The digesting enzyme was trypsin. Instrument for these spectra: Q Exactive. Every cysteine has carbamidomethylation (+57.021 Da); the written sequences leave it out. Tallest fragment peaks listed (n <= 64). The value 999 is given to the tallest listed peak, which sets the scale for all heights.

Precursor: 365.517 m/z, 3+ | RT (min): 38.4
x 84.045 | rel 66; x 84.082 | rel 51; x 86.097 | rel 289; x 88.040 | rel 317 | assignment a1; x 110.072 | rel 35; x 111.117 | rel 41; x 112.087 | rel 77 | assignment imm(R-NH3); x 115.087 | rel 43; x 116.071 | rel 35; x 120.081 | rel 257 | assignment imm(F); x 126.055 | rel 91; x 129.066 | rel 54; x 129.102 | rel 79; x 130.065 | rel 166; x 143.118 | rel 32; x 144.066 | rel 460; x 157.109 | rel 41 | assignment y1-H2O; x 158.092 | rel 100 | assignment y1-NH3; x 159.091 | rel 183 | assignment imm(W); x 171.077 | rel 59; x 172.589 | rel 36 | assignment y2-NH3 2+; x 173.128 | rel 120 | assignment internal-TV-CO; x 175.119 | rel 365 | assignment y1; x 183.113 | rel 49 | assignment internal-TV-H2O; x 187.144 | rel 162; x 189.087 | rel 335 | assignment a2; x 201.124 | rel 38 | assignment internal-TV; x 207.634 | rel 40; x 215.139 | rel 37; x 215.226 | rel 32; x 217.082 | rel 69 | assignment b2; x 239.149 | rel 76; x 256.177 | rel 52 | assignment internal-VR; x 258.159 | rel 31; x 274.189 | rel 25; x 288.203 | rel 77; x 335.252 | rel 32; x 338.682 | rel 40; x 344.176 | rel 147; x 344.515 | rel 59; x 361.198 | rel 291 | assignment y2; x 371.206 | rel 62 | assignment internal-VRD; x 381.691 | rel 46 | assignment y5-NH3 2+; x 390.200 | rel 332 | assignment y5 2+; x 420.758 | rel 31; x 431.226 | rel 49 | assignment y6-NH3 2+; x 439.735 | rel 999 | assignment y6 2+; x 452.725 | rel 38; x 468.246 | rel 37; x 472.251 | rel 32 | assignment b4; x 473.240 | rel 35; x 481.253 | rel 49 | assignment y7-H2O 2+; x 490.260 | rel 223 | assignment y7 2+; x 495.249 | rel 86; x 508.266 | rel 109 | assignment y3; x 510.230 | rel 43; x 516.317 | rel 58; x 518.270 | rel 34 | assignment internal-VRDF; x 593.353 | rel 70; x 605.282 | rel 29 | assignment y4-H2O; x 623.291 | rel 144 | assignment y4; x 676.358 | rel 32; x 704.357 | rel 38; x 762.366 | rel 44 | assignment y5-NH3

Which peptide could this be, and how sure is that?
DTVRDFWR
How sure: high, 99%